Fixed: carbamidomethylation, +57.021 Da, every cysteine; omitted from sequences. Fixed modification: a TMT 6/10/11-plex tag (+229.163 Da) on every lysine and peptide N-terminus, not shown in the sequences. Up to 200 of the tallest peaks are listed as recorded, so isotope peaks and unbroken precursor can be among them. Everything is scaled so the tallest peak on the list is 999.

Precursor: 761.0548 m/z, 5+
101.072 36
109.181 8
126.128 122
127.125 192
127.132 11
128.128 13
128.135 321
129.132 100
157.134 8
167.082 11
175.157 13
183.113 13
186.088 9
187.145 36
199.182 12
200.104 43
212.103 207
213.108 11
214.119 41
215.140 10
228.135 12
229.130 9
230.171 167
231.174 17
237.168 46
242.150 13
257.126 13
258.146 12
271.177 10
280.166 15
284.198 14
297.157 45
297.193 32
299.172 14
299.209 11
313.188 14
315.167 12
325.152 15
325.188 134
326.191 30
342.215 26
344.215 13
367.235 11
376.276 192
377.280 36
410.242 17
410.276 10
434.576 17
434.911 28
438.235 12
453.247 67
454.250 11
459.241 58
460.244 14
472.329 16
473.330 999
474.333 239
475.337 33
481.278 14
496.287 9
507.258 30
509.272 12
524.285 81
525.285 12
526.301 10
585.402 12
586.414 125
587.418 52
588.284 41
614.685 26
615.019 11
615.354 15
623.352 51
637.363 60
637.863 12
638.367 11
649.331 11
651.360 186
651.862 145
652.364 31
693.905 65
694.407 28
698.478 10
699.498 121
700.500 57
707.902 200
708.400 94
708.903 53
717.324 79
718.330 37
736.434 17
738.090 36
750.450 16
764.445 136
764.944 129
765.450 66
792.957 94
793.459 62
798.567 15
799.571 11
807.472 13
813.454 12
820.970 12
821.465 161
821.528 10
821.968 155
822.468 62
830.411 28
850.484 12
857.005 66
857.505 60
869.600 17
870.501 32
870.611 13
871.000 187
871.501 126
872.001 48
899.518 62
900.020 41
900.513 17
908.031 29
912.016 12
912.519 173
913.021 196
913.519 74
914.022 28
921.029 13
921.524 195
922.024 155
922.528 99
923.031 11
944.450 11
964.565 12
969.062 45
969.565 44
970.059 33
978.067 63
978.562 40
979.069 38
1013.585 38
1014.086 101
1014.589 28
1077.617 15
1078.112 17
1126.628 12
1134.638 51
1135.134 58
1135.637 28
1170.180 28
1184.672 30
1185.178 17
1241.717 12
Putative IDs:
- NDEELNKLLGGVTIAQGGVLPNIQAVLLPK (confidence 0.99)
Elemental formula: C163[13C]12H297N40[15N]3O49
Theoretical neutral mass: 3800.2384 Da
Precursor mass error: -0.2 ppm
Matched intensity: 85%
Measured neutral mass: 3800.238 Da
Residues whose order the peaks leave open: V19-Q24
Explained peaks: 101.072 -> Q immonium, 126.128 -> tag reporter, 127.125 -> tag reporter, 127.132 -> tag reporter, 128.128 -> tag reporter, 128.135 -> tag reporter, 129.132 -> tag reporter, 186.088 -> int. QG, 187.145 -> int. TI-28, 200.104 -> int. AQ, 212.103 -> int. PN, 213.108 -> int. PN isotope, 214.119 -> int. GGV, 215.140 -> int. TI, 228.135 -> int. LN, 230.171 -> cleaved tag, 231.174 -> cleaved tag isotope, 237.168 -> y2(2+), 242.150 -> int. IQ, 257.126 -> int. AQG, 258.146 -> int. GVT, 284.198 -> int. LLG, 299.172 -> int. QAV, 313.188 -> int. IAQ, 315.167 -> int. GGVT, 325.188 -> int. LPN, 326.191 -> int. LPN isotope, 344.215 -> b1, 367.235 -> int. GVLP, 376.276 -> y1, 377.280 -> y1 isotope, 453.247 -> int. PNIQ, 454.250 -> int. PNIQ isotope, 459.241 -> b2, 460.244 -> b2 isotope, 473.330 -> y2, 474.333 -> y2 isotope, 475.337 -> y2 2nd isotope, 524.285 -> int. PNIQA, 525.285 -> int. PNIQA isotope, 586.414 -> y3, 587.418 -> y3 isotope, 588.284 -> b3, 623.352 -> int. PNIQAV, 651.360 -> b7(2+), 651.862 -> b7(2+) isotope, 652.364 -> b7(2+) 2nd isotope, 698.478 -> int. LNKL, 699.498 -> y4, 700.500 -> y4 isotope, 707.902 -> b8(2+), 708.400 -> b8(2+) isotope, 708.903 -> b8(2+) 2nd isotope, 717.324 -> b4, 718.330 -> b4 isotope, 764.445 -> b9(2+), 764.944 -> b9(2+) isotope, 765.450 -> b9(2+) 2nd isotope, 792.957 -> b10(2+), 793.459 -> b10(2+) isotope, 798.567 -> y5, 799.571 -> y5 isotope, 821.465 -> b11(2+), 821.968 -> b11(2+) isotope, 822.468 -> b11(2+) 2nd isotope, 830.411 -> b5, 869.600 -> y6, 870.611 -> y6 isotope, 871.000 -> b12(2+), 871.501 -> b12(2+) isotope, 872.001 -> b12(2+) 2nd isotope, 912.519 -> b13-18(2+), 913.021 -> b13-18(2+) isotope, 913.519 -> b13-18(2+) 2nd isotope, 914.022 -> b13-18(2+) 3rd isotope, 921.524 -> b13(2+), 922.024 -> b13(2+) isotope, 922.528 -> b13(2+) 2nd isotope, 923.031 -> b13(2+) 3rd isotope, 944.450 -> b6, 969.062 -> b14-18(2+), 969.565 -> b14-18(2+) isotope, 970.059 -> b14-18(2+) 2nd isotope, 978.067 -> b14(2+), 978.562 -> b14(2+) isotope, 979.069 -> b14(2+) 2nd isotope, 1013.585 -> b15(2+), 1077.617 -> b16(2+), 1078.112 -> b16(2+) isotope, 1134.638 -> b18(2+), 1135.134 -> b18(2+) isotope, 1135.637 -> b18(2+) 2nd isotope

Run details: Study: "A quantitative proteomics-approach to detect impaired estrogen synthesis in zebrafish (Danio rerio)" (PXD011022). Taxon: Danio rerio. The sample: material: testis; time: 21 days exposure. Protease for the digest: trypsin. Spectrometer: Q Exactive.